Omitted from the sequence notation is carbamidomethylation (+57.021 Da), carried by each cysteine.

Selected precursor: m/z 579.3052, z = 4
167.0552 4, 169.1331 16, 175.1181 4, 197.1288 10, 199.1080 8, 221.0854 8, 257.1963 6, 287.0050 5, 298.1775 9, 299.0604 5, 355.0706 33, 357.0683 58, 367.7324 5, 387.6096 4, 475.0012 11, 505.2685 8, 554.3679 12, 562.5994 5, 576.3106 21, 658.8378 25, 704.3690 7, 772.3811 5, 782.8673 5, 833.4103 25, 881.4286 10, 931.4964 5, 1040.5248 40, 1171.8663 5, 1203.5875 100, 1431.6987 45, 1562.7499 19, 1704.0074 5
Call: KKPVTPTMDIYLDEAHRGSR
Reliability: 90%
Mods: none | Formula: C100H164N30O31S | Calculated monoisotopic mass: 2313.1899 Da | Bonds covered: 8 of 19 | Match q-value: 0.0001 | Organism: Nitrososphaera viennensis | Precursor neutral mass: 2313.192 Da
Ions assigned: 175.12 [y1] | 1040.52 [y9] | 1203.59 [y10] | 658.84 [y11²⁺] | 1431.70 [y12] | 1562.75 [y13] | 257.20 [b2] | 554.37 [b5] | 367.73 [b7-H2O²⁺] | 169.13 [int. PV-CO] | 197.13 [int. PV] | 199.11 [int. TP] | 298.18 [int. PVT] | 505.27 [int. DIYL]

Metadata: Origin (species): Nitrososphaera viennensis EN76. The sample: strain: EN76; material: cells; treatment: copper limitation (TETA chelator); time: 13 days; extract: TRIzol protein extract. Peptides were generated by digestion with trypsin. The instrument was Q Exactive Plus. Note that fragments of known charge are reported as if singly charged.